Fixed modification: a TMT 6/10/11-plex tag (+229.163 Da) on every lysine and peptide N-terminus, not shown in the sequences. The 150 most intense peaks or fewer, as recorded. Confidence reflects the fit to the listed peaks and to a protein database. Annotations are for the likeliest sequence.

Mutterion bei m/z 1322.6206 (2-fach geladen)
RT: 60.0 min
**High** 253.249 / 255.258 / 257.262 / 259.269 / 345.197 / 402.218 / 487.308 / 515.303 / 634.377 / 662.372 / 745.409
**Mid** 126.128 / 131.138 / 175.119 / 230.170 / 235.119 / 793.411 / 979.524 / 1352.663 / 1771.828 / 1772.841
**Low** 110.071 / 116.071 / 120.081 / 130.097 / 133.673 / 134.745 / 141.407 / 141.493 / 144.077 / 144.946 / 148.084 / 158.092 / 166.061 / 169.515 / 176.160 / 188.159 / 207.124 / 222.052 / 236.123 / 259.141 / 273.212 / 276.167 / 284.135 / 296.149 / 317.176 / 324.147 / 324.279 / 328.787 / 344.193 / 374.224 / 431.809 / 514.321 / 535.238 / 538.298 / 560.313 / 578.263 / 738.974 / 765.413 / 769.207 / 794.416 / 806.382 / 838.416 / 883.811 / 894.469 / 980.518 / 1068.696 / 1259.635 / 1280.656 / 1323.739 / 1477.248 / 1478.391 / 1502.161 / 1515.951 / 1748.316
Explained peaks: 175.12 = y1; 276.17 = y2; 538.30 = y4; 345.20 = b1; 402.22 = b2; 515.30 = b3; 662.37 = b4; 793.41 = b5; 158.09 = y1-NH3; 259.14 = y2-NH3; 374.22 = a2; 487.31 = a3; 634.38 = a4; 765.41 = a5; 207.12 = int(PH-CO); 235.12 = int(PH); 296.15 = int(HW-CO); 324.15 = int(HW); 535.24 = int(PHWN); 110.07 = Imm-H; 120.08 = Imm-F; 230.17 = intact tag; 126.13 = tag reporter; 131.14 = tag reporter; 236.12 = int(PH) M+1; 794.42 = b5 M+1
Rank 1: DGIFMPHWNM[Oxidation]NANSVM[Oxidation]YVTR - good
Elemental formula: C113[13C]4H175N30[15N]O33S3; Calculated mass: 2643.2235 Da; Mass error: +1.2 ppm; Share of listed intensity explained: 58%; Backbone bonds with an ion: 8 of 19; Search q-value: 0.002; Protein match: Cupin type-1 domain-containing protein (KIW84_032049, A0A9D4XTC5); Position in protein: 435-454; Order not shown by the fragments: P6-M16, Y17-V18

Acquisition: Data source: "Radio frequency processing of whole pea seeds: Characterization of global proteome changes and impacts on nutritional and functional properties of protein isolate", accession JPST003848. Sample from Lathyrus oleraceus subsp. oleraceus. The sample: material: seed protein isolate. Proteins were digested with trypsin. Instrument of acquisition: Q Exactive.